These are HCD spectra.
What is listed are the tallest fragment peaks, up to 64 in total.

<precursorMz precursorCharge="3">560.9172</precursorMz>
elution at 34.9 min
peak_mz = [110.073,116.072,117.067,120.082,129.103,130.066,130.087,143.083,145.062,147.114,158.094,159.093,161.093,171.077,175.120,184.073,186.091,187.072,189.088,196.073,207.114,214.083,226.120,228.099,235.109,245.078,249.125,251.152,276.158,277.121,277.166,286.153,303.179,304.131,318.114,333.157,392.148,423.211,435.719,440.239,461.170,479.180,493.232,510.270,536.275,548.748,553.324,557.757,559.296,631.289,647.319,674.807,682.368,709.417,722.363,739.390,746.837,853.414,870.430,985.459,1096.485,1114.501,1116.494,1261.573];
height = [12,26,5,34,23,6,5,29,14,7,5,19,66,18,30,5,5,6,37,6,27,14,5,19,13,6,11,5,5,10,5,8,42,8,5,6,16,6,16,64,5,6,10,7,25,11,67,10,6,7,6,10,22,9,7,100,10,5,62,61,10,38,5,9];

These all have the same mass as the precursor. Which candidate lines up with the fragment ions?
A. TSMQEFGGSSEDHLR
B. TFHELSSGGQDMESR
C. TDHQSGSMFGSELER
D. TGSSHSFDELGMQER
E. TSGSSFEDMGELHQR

The answer is E, TSGSSFEDMGELHQR. How many b and y ions match? 3 for A, 2 for B, 1 for C, 2 for D and 18 for E.

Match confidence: 99%
Labelled peaks: y6 = 739.390 | y4 = 553.324 | a2 = 161.093 | y3 = 440.239 | y7 = 870.430 | y8 = 985.459 | y2 = 303.179 | y9 = 1114.501 | b2 = 189.088 | F immonium = 120.082 | y1 = 175.120 | int(SF-CO) = 207.114 | y5 = 682.368 | b3-H2O = 228.099 | b2-H2O = 171.077 | int(FED) = 392.148 | y7^2+ = 435.719 | int(SG) = 145.062 | int(SF) = 235.109 | H immonium = 110.073 | int(FE-CO) = 249.125 | y9-H2O^2+ = 548.748 | y8^2+ = 493.232 | y9-H2O = 1096.485 | y11^2+ = 674.807 | int(FE) = 277.121 | y13^2+ = 746.837 | y9^2+ = 557.757 | y10 = 1261.573 | y2-NH3 = 286.153 | y10^2+ = 631.289 | y6-NH3 = 722.363 | int(GE) = 187.072 | int(SFED) = 479.180 | int(ED) = 245.078 | y3-NH3 = 423.211 | int(MGE) = 318.114 | int(SG-CO) = 117.067 | y1-NH3 = 158.094 | y4^2+ = 277.166 | int(LH) = 251.152